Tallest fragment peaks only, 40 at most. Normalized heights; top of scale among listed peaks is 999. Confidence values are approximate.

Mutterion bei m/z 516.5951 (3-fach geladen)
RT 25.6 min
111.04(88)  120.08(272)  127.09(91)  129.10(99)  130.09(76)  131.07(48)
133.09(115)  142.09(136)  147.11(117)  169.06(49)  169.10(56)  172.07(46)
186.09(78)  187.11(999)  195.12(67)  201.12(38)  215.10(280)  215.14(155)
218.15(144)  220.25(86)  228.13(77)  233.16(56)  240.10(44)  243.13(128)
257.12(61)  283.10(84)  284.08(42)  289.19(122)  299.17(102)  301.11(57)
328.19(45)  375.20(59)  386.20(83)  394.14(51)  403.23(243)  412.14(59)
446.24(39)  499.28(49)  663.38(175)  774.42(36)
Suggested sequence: DVLEGNEQFINAAK
Estimated confidence: high, 99%
Runners-up: none
Elemental formula: C67H106N18O24
Monoisotopic mass: 1546.7627 Da
Mass error: +0.5 ppm
Intensity explained: 78%
From protein: Trypsin (P00761)
Protein's organism: Sus scrofa
Observed mass: 1546.763 Da
Specificity: one end was not made by the enzyme
Assignments: y(1) = 147.11, y(2) = 218.15, y(3) = 289.19, y(4) = 403.23, y(6) = 663.38, b(2) = 215.10, b(3) = 328.19, y(1)-H2O = 129.10, y(1)-NH3 = 130.09, y(2)-NH3 = 201.12, y(4)-NH3 = 386.20, y(7)-NH3 = 774.42, a(2) = 187.11, internal GN = 172.07, internal NA = 186.09, internal LE-CO = 215.14, internal IN = 228.13, internal LE = 243.13, internal NAA = 257.12, internal EGN-H2O = 283.10, internal INA = 299.17, internal EGN = 301.11, internal FIN = 375.20, internal FINA = 446.24, imm F = 120.08

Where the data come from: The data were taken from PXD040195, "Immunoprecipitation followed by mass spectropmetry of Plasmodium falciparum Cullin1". Biological source: Plasmodium falciparum 3D7. Sample conditions: material: parasite lysate (asexual erythrocytic stages); genotype: PfCullin-1 GFP knock-in; treatment: GFP-Trap immunoprecipitation; time: asynchronous culture; medium: RPMI 1640-albumax with human erythrocytes; extract: GFP-Trap eluate, in-gel tryptic digest. Proteins were cut into peptides with trypsin. MS instrument: Q Exactive HF | fragmentation: HCD.